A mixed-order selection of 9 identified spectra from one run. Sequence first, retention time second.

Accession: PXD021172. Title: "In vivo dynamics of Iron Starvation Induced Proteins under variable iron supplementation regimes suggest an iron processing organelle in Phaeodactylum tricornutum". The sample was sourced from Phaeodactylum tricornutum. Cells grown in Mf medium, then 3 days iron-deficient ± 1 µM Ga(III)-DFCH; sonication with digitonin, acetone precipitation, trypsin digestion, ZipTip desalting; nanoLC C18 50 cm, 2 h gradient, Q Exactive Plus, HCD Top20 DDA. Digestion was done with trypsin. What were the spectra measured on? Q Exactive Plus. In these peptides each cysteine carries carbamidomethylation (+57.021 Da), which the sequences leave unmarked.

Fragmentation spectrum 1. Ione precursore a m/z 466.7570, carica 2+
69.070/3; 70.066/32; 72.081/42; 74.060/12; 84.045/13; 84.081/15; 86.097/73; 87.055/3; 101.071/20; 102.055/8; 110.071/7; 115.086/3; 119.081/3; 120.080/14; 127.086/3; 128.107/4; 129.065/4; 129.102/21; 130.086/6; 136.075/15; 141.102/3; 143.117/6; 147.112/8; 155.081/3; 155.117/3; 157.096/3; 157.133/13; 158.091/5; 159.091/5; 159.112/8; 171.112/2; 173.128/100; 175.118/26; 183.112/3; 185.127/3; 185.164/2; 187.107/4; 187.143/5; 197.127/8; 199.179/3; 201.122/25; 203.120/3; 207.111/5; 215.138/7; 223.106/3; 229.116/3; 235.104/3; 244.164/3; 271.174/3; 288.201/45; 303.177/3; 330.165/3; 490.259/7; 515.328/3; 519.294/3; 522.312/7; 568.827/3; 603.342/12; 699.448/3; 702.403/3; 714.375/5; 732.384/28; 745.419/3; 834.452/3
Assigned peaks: {"175.12": "y1", "288.20": "y2", "490.26": "y4", "603.34": "y5", "732.38": "y6", "201.12": "b2", "330.17": "b3", "158.09": "y1-NH3", "271.17": "y2-NH3", "714.38": "y6-H2O", "183.11": "b2-H2O", "74.06": "a1", "173.13": "a2", "229.12": "internal-VE", "72.08": "Imm-V", "84.05": "Imm-E-H2O", "86.10": "Imm-L/I", "102.06": "Imm-E"}
First choice: TVEISDLR - 99%
tR = 32.2 min

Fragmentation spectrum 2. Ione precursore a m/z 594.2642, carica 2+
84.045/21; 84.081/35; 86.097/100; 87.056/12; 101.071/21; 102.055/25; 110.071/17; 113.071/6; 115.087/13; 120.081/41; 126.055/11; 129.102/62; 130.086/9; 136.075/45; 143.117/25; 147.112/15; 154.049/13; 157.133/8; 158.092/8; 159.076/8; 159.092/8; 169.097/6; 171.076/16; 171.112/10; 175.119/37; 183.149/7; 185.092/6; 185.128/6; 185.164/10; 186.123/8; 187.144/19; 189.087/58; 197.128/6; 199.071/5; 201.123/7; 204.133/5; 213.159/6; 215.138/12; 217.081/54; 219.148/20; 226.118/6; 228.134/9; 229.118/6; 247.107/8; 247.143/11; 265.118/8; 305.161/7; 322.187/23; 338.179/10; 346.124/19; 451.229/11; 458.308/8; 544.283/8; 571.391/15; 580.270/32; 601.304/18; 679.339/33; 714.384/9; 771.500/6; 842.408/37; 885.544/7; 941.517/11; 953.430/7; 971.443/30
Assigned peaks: {"175.12": "y1", "322.19": "y2", "451.23": "y3", "580.27": "y4", "679.34": "y5", "842.41": "y6", "971.44": "y7", "217.08": "b2", "346.12": "b3", "158.09": "y1-NH3", "305.16": "y2-NH3", "953.43": "y7-H2O", "199.07": "b2-H2O", "189.09": "a2", "84.05": "Imm-E-H2O", "102.06": "Imm-E", "120.08": "Imm-F", "136.08": "Imm-Y"}
First choice: SEEYVEEFR - 99%
tR = 35.8 min

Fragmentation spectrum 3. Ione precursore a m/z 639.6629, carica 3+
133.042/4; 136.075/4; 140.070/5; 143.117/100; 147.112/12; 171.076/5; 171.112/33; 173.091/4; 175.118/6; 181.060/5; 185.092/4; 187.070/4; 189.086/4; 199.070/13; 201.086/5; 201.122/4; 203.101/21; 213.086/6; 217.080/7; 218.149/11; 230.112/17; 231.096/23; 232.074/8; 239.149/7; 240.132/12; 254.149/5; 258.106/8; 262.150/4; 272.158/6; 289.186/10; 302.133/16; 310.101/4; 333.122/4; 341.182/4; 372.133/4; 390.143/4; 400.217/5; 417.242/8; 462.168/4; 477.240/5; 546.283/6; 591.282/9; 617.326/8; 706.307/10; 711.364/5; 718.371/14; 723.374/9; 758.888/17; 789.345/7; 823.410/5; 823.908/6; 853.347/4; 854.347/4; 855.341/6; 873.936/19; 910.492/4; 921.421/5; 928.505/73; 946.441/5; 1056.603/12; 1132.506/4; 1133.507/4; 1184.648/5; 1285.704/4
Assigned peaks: {"147.11": "y1", "218.15": "y2", "289.19": "y3", "417.24": "y4", "546.28": "y5", "617.33": "y6", "718.37": "y7", "928.51": "y9", "1056.60": "y10", "1184.65": "y11", "1285.70": "y12", "723.37": "y13++", "758.89": "y14++", "823.41": "y15++", "873.94": "y16++", "171.11": "b2", "272.16": "b3", "201.12": "y2-NH3", "400.22": "y4-NH3", "910.49": "y9-H2O", "254.15": "b3-H2O", "143.12": "a2", "173.09": "internal-TA", "201.09": "internal-EA", "203.10": "internal-TE-CO", "213.09": "internal-TE-H2O", "230.11": "internal-TQ", "231.10": "internal-TE", "232.07": "internal-AC", "258.11": "internal-EQ", "302.13": "internal-TEA", "333.12": "internal-ACT", "372.13": "internal-CTQ-H2O", "390.14": "internal-CTQ", "133.04": "Imm-C(cam)", "823.91": "y15++ isotope"}
First choice: AVTEACTQKPLTAEQAAK - 99%
tR = 18.8 min

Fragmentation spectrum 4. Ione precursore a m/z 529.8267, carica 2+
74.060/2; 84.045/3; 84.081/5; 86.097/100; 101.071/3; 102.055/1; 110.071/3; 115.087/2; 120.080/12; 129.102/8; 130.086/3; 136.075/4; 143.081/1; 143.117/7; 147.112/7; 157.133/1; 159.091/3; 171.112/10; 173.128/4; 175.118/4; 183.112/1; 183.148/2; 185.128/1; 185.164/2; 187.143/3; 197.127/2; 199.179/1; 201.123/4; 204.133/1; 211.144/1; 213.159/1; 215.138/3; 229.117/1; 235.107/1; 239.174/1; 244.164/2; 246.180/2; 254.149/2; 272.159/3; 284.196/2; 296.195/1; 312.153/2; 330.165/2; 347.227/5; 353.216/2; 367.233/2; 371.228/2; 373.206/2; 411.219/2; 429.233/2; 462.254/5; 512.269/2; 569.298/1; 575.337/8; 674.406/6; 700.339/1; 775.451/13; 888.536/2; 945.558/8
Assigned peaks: {"147.11": "y1", "246.18": "y2", "347.23": "y3", "462.25": "y4", "575.34": "y5", "674.41": "y6", "775.45": "y7", "888.54": "y8", "945.56": "y9", "171.11": "b2", "284.20": "b3", "129.10": "y1-H2O", "130.09": "y1-NH3", "367.23": "b4-H2O", "143.12": "a2", "173.13": "internal-TV-CO", "183.11": "internal-TV-H2O", "185.16": "internal-VI-CO", "187.14": "internal-IT-CO", "197.13": "internal-IT-H2O", "201.12": "internal-TV", "213.16": "internal-VI", "215.14": "internal-IT", "229.12": "internal-ID", "254.15": "internal-GIT-H2O", "272.16": "internal-GIT", "312.15": "internal-IDT-H2O", "330.17": "internal-IDT", "371.23": "internal-GITV", "429.23": "internal-TVID", "74.06": "Imm-T", "84.08": "Imm-K-NH3", "86.10": "Imm-L/I"}
First choice: IGITVIDTVK - 99%
tR = 47.0 min

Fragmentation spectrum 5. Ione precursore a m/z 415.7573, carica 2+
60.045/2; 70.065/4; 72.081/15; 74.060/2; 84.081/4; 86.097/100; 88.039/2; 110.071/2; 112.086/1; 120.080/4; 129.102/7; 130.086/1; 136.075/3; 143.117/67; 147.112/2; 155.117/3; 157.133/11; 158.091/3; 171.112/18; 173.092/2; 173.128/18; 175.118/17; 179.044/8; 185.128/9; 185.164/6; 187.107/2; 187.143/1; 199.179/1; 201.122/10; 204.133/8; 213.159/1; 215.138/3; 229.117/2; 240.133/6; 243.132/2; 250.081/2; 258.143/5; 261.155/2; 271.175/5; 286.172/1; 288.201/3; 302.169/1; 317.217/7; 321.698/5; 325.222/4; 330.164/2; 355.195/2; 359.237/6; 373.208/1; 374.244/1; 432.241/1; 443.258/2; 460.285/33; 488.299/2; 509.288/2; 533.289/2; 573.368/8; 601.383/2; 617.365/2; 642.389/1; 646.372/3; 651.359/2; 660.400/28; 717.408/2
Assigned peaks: {"175.12": "y1", "288.20": "y2", "359.24": "y3", "460.29": "y4", "573.37": "y5", "660.40": "y6", "171.11": "b2", "258.14": "b3", "158.09": "y1-NH3", "271.18": "y2-NH3", "443.26": "y4-NH3", "642.39": "y6-H2O", "321.70": "y6-H2O++", "240.13": "b3-H2O", "143.12": "a2", "157.13": "internal-AL-CO", "173.09": "internal-TA", "173.13": "internal-LS-CO", "185.13": "internal-AL", "187.14": "internal-IT-CO", "201.12": "internal-LS", "215.14": "internal-IT", "286.17": "internal-ITA", "302.17": "internal-SIT", "373.21": "internal-SITA", "60.05": "Imm-S", "74.06": "Imm-T", "86.10": "Imm-L/I", "112.09": "Imm-R-NH3"}
First choice: GLSITALR - 99%
tR = 39.7 min

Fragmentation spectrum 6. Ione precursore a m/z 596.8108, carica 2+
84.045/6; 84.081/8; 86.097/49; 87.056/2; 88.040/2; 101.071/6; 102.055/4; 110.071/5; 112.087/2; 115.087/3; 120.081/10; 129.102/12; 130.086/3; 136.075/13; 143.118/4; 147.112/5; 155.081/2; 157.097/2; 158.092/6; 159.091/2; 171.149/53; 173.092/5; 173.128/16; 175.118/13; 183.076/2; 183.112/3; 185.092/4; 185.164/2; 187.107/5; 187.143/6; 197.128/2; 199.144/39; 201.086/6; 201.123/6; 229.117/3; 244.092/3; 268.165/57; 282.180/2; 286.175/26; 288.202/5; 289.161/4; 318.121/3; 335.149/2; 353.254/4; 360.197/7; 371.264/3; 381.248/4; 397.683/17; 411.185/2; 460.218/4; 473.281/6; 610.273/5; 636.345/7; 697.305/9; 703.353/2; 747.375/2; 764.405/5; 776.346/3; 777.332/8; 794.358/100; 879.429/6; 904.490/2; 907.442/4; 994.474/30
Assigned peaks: {"175.12": "y1", "335.15": "y2", "610.27": "y4", "697.31": "y5", "794.36": "y6", "397.68": "y6++", "907.44": "y7", "994.47": "y8", "199.14": "b2", "286.18": "b3", "158.09": "y1-NH3", "318.12": "y2-NH3", "776.35": "y6-H2O", "777.33": "y6-NH3", "268.17": "b3-H2O", "381.25": "b4-H2O", "171.15": "a2", "157.10": "internal-PS-CO", "173.13": "internal-SI-CO", "183.11": "internal-SI-H2O", "185.09": "internal-PS", "187.11": "internal-VS", "201.12": "internal-SI", "460.22": "internal-PSFQ", "84.05": "Imm-Q-NH3", "86.10": "Imm-L/I", "101.07": "Imm-Q", "112.09": "Imm-R-NH3", "120.08": "Imm-F"}
First choice: VVSIPSFQCR - 99%
tR = 44.3 min

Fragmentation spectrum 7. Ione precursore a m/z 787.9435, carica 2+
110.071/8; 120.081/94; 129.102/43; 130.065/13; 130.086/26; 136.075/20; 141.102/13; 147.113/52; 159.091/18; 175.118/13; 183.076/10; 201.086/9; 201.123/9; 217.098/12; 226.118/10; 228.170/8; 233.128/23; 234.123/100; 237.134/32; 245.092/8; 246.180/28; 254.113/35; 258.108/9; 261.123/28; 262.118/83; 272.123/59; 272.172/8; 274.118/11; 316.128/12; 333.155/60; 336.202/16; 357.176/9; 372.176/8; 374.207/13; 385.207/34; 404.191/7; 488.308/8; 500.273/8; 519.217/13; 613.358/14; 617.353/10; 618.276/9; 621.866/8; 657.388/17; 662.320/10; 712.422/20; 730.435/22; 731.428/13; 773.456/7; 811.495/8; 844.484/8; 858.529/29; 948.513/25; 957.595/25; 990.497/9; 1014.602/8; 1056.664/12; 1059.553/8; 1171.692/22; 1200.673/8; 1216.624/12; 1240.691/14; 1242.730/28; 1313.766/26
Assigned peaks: {"147.11": "y1", "246.18": "y2", "488.31": "y4", "617.35": "y5", "730.44": "y6", "858.53": "y7", "957.60": "y8", "1056.66": "y9", "1171.69": "y10", "1242.73": "y11", "621.87": "y11++", "1313.77": "y12", "657.39": "y12++", "262.12": "b2", "333.16": "b3", "404.19": "b4", "519.22": "b5", "1216.62": "b11", "129.10": "y1-H2O", "130.09": "y1-NH3", "228.17": "y2-H2O", "712.42": "y6-H2O", "613.36": "y11-NH3++", "245.09": "b2-NH3", "316.13": "b3-NH3", "234.12": "a2", "258.11": "internal-AAD", "357.18": "internal-AADV", "372.18": "internal-LEE", "385.21": "internal-ADVV", "500.27": "internal-KLEE", "120.08": "Imm-F"}
First choice: NFAADVVKLEEIVK - 99%
tR = 64.8 min

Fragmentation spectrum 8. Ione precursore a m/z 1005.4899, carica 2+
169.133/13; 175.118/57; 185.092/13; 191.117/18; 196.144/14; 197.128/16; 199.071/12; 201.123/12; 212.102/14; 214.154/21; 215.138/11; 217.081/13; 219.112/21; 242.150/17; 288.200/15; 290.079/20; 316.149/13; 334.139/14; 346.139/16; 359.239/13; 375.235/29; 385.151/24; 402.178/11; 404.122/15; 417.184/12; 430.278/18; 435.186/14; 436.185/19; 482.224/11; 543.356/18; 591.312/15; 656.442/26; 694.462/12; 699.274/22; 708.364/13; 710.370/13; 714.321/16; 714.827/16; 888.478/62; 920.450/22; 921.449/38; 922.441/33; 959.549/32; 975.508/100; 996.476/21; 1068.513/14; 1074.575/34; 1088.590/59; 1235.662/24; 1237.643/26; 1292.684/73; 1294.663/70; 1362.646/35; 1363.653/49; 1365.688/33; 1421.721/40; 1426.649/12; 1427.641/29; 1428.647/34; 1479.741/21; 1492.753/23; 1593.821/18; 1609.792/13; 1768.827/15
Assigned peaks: {"175.12": "y1", "288.20": "y2", "359.24": "y3", "430.28": "y4", "543.36": "y5", "656.44": "y6", "959.55": "y9", "1074.58": "y10", "1237.64": "y11", "1294.66": "y12", "1365.69": "y13", "1479.74": "y14", "1768.83": "y16", "242.15": "b2", "402.18": "b3", "385.15": "b3-NH3", "699.27": "b6-NH3", "214.15": "a2", "996.48": "parent-H2O++", "404.12": "internal-CEN"}
First choice: QLCENAGYDSTDILAALR - 90%
Apparently also in the isolation window: AFDTFPNM(+15.99)FPDEQYLR, 2+, precursor 1003.95. Ions: b2 219.11, b3 334.14, b4 435.19, y5 708.36, y7 920.45
tR = 65.5 min

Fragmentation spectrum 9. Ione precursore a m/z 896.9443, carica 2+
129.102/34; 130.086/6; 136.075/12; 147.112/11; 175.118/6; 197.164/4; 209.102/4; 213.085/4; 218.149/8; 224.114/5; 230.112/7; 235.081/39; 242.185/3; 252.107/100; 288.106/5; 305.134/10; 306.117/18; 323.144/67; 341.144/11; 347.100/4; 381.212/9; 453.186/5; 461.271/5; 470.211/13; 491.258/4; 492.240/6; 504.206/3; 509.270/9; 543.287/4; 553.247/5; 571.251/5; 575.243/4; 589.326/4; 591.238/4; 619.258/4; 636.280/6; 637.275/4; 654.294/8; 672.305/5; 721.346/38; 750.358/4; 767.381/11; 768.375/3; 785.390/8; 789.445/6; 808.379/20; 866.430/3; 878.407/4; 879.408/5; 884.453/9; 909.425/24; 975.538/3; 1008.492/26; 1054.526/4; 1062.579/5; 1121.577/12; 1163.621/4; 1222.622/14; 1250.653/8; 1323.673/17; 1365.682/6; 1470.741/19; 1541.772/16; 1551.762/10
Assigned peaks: {"147.11": "y1", "218.15": "y2", "381.21": "y3", "509.27": "y4", "721.35": "y6", "808.38": "y7", "909.43": "y8", "1008.49": "y9", "1121.58": "y10", "1222.62": "y11", "1323.67": "y12", "1470.74": "y13", "1541.77": "y14", "252.11": "b2", "323.14": "b3", "470.21": "b4", "672.31": "b6", "785.39": "b7", "884.45": "b8", "129.10": "y1-H2O", "130.09": "y1-NH3", "491.26": "y4-H2O", "492.24": "y4-NH3", "235.08": "b2-NH3", "305.13": "b3-H2O", "306.12": "b3-NH3", "453.19": "b4-NH3", "553.25": "b5-H2O", "654.29": "b6-H2O", "767.38": "b7-H2O", "1054.53": "b10-H2O", "224.11": "a2", "209.10": "internal-HA", "213.09": "internal-PD", "341.14": "internal-PDQ", "504.21": "internal-PDQY", "575.24": "internal-PDQYA", "136.08": "Imm-Y"}
First choice: NHAFTTIVTSPDQYAK - 99%
tR = 37.4 min